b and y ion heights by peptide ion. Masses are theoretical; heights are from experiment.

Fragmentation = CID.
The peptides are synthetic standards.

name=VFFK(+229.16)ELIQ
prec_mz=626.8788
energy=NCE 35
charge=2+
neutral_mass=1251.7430
|mz|Abundance|Ion|
|-----|-----|-----|
|247.144|31|b2+|
|260.160|217|y2+|
|373.245|31|y3+|
|376.239|21|b4++|
|394.213|21|b3+|
|430.276|31|y5++|
|440.760|21|b5++|
|497.302|505|b6++|
|502.287|41|y4+|
|503.810|134|y6++|
|553.844|1000|b7++|
|577.345|144|y7++|
|751.470|103|b4+|
|859.545|52|y5+|
|880.513|93|b5+|
|993.597|526|b6+|
|1006.613|52|y6+|
|1106.681|629|b7+|
$$$$

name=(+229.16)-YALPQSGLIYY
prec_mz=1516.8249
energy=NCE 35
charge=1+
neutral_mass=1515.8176
|mz|Abundance|Ion|
|-----|-----|-----|
|464.271|110|b2+|
|577.355|370|b3+|
|674.407|10|b4+|
|802.466|110|b5+|
|889.498|120|b6+|
|940.477|320|y8+|
|946.520|160|b7+|
|1053.562|50|y9+|
|1059.604|630|b8+|
|1172.688|1000|b9+|
|1335.751|740|b10+|
$$$$

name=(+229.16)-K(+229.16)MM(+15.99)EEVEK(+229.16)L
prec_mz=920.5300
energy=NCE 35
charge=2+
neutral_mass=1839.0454
|mz|Abundance|Ion|
|-----|-----|-----|
|359.239|32|y4++|
|488.282|32|y6++|
|489.360|558|y2+|
|497.777|11|b4++|
|562.298|32|b5++|
|587.428|347|b1+|
|611.832|21|b6++|
|618.402|211|y3+|
|676.354|53|b7++|
|717.471|316|y4+|
|718.469|126|b2+|
|846.513|326|y5+|
|854.983|1000|b8++|
|865.504|116|b3+|
|975.556|95|y6+|
|994.547|126|b4+|
|1122.591|21|y7+|
|1123.589|189|b5+|
|1222.658|105|b6+|
|1253.632|179|y8+|
|1351.700|305|b7+|
$$$$

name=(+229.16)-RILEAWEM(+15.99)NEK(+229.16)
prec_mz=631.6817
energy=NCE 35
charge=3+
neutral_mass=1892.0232
|mz|Abundance|Ion|
|-----|-----|-----|
|306.723|27|b3++|
|310.184|14|y3++|
|371.245|178|b4++|
|376.276|370|y1+|
|383.702|27|y4++|
|386.271|27|b1+|
|406.763|96|b5++|
|499.803|247|b6++|
|505.318|192|y2+|
|541.263|27|y6++|
|564.324|1000|b7++|
|576.781|27|y7++|
|612.439|178|b3+|
|619.361|329|y3+|
|637.842|41|b8++|
|694.863|68|b9++|
|741.482|68|b4+|
|759.385|219|b10++|
|766.397|178|y4+|
|812.519|82|b5+|
|895.439|68|y5+|
|998.598|82|b6+|
|1081.519|14|y6+|
|1127.641|82|b7+|
|1152.556|27|y7+|
$$$$

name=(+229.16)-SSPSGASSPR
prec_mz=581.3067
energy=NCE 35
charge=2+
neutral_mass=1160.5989
|mz|Abundance|Ion|
|-----|-----|-----|
|175.119|170|y1+|
|259.140|10|y5++|
|272.172|240|y2+|
|287.651|20|y6++|
|317.202|320|b1+|
|331.167|20|y7++|
|359.204|120|y3+|
|379.693|10|y8++|
|404.234|490|b2+|
|423.209|50|y9++|
|446.236|100|y4+|
|501.287|80|b3+|
|517.273|130|y5+|
|574.294|240|y6+|
|588.319|90|b4+|
|645.341|210|b5+|
|661.326|110|y7+|
|716.378|430|b6+|
|758.379|940|y8+|
|803.410|450|b7+|
|845.411|580|y9+|
|890.442|1000|b8+|
|987.494|170|b9+|
$$$$

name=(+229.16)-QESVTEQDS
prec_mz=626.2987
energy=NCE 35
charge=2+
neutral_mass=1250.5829
|mz|Abundance|Ion|
|-----|-----|-----|
|221.077|70|y2+|
|349.135|180|y3+|
|358.229|30|b1+|
|478.178|100|y4+|
|487.271|230|b2+|
|574.303|530|b3+|
|579.226|610|y5+|
|673.372|1000|b4+|
|678.294|70|y6+|
|765.326|90|y7+|
|774.419|400|b5+|
|894.369|30|y8+|
|903.462|680|b6+|
|1031.521|340|b7+|
|1146.548|10|b8+|
$$$$

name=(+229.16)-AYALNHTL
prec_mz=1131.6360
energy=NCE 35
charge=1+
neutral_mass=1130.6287
|mz|Abundance|Ion|
|-----|-----|-----|
|464.271|190|b2+|
|484.251|10|y4+|
|535.308|400|b3+|
|597.336|20|y5+|
|648.392|550|b4+|
|668.373|70|y6+|
|762.435|1000|b5+|
|831.436|170|y7+|
|899.494|1000|b6+|
|1000.541|750|b7+|
$$$$

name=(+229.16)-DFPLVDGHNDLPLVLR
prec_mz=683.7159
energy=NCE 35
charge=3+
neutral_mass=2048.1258
|mz|Abundance|Ion|
|-----|-----|-----|
|288.203|70|y2+|
|345.197|150|b1+|
|387.271|50|y3+|
|492.266|220|b2+|
|500.355|30|y4+|
|538.814|520|y9++|
|555.793|380|b8++|
|567.325|850|y10++|
|589.318|60|b3+|
|597.408|1000|y5+|
|612.814|650|b9++|
|624.838|320|y11++|
|670.328|610|b10++|
|674.373|120|y12++|
|702.402|360|b4+|
|710.492|560|y6+|
|726.870|440|b11++|
|775.396|40|b12++|
|779.441|60|y14++|
|801.471|390|b5+|
|825.519|580|y7+|
|831.938|200|b13++|
|852.975|130|y15++|
|881.472|200|b14++|
|916.498|920|b6+|
|938.014|130|b15++|
|939.562|910|y8+|
|973.519|540|b7+|
|1076.621|50|y9+|
|1110.578|10|b8+|
|1133.643|50|y10+|
|1248.670|80|y11+|
|1347.738|20|y12+|
|1452.732|10|b11+|
$$$$

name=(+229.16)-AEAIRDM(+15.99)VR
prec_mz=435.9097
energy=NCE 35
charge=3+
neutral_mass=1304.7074
|mz|Abundance|Ion|
|-----|-----|-----|
|175.119|250|y1+|
|385.740|500|b5++|
|421.223|750|y3+|
|443.253|1000|b6++|
|501.287|500|b3+|
|516.771|250|b7++|
|566.305|500|b8++|
$$$$

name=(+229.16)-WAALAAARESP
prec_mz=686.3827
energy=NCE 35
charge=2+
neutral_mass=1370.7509
|mz|Abundance|Ion|
|-----|-----|-----|
|315.664|20|y6++|
|332.145|10|y3+|
|416.250|180|b1+|
|443.243|20|y9++|
|478.762|10|y10++|
|487.287|180|b2+|
|488.246|80|y4+|
|520.814|240|b8++|
|558.324|190|b3+|
|559.283|110|y5+|
|585.335|570|b9++|
|628.851|860|b10++|
|630.321|1000|y6+|
|671.408|430|b4+|
|701.358|140|y7+|
|742.445|210|b5+|
|813.482|150|b6+|
|814.442|260|y8+|
|884.519|120|b7+|
|885.479|260|y9+|
|956.516|340|y10+|
|1040.620|10|b8+|
|1169.663|20|b9+|
|1256.695|20|b10+|
$$$$

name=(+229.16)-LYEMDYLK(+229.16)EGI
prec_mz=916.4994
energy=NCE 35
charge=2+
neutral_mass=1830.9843
|mz|Abundance|Ion|
|-----|-----|-----|
|343.254|170|b1+|
|506.318|150|b2+|
|599.323|10|y8++|
|635.360|350|b3+|
|675.424|250|y4+|
|745.376|20|y10++|
|757.920|470|b8++|
|766.401|120|b4+|
|788.508|150|y5+|
|822.441|620|b9++|
|850.952|330|b10++|
|881.428|1000|b5+|
|951.571|860|y6+|
|1044.491|220|b6+|
|1066.598|190|y7+|
|1157.575|200|b7+|
|1197.639|280|y8+|
|1326.681|150|y9+|
|1489.745|330|y10+|
$$$$

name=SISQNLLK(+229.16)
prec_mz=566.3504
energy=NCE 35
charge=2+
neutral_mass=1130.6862
|mz|Abundance|Ion|
|-----|-----|-----|
|201.123|50|b2+|
|288.155|30|b3+|
|358.747|50|y4++|
|376.276|980|y1+|
|416.214|60|b4+|
|422.776|20|y5++|
|466.292|560|y6++|
|489.360|1000|y2+|
|522.834|100|y7++|
|530.257|140|b5+|
|602.444|180|y3+|
|643.341|240|b6+|
|716.487|190|y4+|
|756.425|190|b7+|
|844.545|30|y5+|
|931.577|80|y6+|
$$$$